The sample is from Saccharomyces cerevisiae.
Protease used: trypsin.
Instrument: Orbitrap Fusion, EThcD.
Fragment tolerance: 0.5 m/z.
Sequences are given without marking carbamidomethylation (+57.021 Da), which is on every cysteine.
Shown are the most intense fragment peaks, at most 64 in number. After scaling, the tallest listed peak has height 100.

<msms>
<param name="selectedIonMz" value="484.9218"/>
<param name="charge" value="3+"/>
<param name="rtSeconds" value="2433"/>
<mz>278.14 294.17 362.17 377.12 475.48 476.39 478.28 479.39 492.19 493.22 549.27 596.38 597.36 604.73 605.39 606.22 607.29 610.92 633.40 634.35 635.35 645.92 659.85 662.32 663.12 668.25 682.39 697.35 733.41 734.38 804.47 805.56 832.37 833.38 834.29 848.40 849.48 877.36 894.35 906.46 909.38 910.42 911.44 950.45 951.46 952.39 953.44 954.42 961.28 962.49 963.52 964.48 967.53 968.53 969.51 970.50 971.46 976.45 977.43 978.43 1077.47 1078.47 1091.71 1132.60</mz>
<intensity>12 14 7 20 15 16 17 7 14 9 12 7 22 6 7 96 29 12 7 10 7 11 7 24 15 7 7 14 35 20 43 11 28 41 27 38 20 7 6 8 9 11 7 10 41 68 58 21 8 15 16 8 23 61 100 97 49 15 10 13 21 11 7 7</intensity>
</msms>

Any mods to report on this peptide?
The answer is no.

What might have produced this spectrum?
{"TMEIGGDRVTVFK": 0.99}

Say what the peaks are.
278.14 z2, 294.17 y2, 362.17 b3, 377.12 z3, 478.28 z4, 492.19 c4, 549.27 c5, 606.22 c6, 610.92 y11²⁺, 662.32 c12²⁺, 733.41 z6, 848.40 z7, 877.36 c8, 962.49 z9, 976.45 c9, 978.43 y9, 1077.47 c10

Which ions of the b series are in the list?
b3.

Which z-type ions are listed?
z2, z3, z4, z6, z7 and z9.